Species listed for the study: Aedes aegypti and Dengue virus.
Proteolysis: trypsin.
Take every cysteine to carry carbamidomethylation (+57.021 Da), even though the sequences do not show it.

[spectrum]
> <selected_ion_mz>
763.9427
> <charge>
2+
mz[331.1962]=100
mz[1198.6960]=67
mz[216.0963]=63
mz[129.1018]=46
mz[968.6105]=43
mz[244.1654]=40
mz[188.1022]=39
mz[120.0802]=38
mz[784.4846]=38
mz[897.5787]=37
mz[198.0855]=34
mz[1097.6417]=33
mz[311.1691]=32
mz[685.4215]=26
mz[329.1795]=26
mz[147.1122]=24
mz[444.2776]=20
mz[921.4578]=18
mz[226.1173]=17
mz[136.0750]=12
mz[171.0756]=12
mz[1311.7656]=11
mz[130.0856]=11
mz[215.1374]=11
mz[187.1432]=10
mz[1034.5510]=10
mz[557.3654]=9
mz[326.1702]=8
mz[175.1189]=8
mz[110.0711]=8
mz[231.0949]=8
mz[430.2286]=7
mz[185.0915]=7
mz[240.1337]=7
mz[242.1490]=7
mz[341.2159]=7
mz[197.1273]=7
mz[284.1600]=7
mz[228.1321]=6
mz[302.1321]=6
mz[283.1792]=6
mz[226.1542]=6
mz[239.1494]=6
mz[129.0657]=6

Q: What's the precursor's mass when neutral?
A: Evaluating 2 × (m/z − 1.00728) gives 1525.871 Da.

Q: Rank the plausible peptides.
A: NTLTEALVQILSPK, 0.99

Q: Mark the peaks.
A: {"147.1122": "y1", "244.1654": "y2", "331.1962": "y3", "444.2776": "y4", "557.3654": "y5", "685.4215": "y6", "784.4846": "y7", "897.5787": "y8", "968.6105": "y9", "1097.6417": "y10", "1198.6960": "y11", "1311.7656": "y12", "216.0963": "b2", "329.1795": "b3", "430.2286": "b4", "129.1018": "y1-H2O", "130.0856": "y1-NH3", "226.1542": "y2-H2O", "198.0855": "b2-H2O", "311.1691": "b3-H2O", "188.1022": "a2", "185.0915": "SP internal", "187.1432": "TL-CO internal", "197.1273": "TL-H2O internal", "215.1374": "TL internal", "228.1321": "VQ internal", "231.0949": "TE internal", "242.1490": "QI internal", "302.1321": "TEA internal", "341.2159": "LVQ internal"}